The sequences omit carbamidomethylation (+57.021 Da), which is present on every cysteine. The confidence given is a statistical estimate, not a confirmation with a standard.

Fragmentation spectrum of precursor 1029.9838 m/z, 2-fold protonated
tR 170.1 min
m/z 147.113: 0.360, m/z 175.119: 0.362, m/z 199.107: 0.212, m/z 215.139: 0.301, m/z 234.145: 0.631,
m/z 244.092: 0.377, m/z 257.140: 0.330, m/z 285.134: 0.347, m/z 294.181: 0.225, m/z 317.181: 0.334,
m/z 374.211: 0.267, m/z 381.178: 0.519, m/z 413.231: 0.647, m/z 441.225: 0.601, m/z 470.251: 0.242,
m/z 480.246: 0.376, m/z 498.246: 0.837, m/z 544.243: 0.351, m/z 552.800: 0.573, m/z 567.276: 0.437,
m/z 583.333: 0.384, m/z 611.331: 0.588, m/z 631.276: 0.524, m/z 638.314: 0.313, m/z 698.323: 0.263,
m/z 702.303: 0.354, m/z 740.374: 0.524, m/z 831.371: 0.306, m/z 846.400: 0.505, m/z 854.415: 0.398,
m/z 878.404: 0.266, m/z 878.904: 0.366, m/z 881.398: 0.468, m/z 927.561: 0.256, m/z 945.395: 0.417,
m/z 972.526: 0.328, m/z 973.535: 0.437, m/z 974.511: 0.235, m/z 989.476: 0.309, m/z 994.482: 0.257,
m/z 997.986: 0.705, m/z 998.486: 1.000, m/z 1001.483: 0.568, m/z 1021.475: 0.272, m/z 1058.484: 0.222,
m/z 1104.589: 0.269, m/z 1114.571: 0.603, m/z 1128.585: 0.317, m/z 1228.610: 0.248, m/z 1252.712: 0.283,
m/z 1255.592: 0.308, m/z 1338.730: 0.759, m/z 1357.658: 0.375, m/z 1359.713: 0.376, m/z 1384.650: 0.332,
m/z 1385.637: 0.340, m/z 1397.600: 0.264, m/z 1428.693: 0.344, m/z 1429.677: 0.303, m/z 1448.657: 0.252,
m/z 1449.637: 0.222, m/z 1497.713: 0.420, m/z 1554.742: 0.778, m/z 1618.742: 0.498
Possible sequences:
1. GVFHGIENFINEASYM[Oxidation]SK [99%]
PTMs: oxidation on M16; Molecular formula: C92H135N23O29S; Calculated mass: 2057.9517 Da; Bond coverage: 15 of 17; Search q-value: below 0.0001; Organism: Danio rerio; Order taken from the database: G1-F3
Matched peaks: 998.486: p-CH4SO++ M+1, 498.246: b(5), 1554.742: y(14)-CH4SO, 997.986: p-CH4SO++, 413.231: a(4), 234.145: y(2), 1114.571: b(10), 441.225: b(4), 611.331: b(6), 1001.483: b(9), 631.276: y(5), 740.374: b(7), 381.178: y(3), 846.400: y(15)-CH4SO++, 1618.742: y(14), 881.398: y(8)-CH4SO, 567.276: y(5)-CH4SO, 1497.713: b(14)-H2O, 945.395: y(8), 854.415: b(8), 583.333: a(6), 244.092: internal EN, 480.246: y(4)-CH4SO, 1357.658: b(12), 878.904: y(15)++ M+1, 147.113: y(1), 544.243: y(4), 285.134: internal FH, 1428.693: b(13), 317.181: y(3)-CH4SO, 257.140: internal FH-CO, 638.314: y(6)-CH4SO, 1255.592: y(11)-CH4SO, 1021.475: p-NH3++, 878.404: y(15)++, 994.482: y(9)-CH4SO, 1228.610: b(11), 470.251: a(5), 1058.484: y(9)

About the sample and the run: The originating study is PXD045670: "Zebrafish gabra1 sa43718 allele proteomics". Sample organism: Danio rerio. Sample details: material: whole brain homogenate. Peptides were produced with trypsin as the protease. Acquisition instrument: Q Exactive.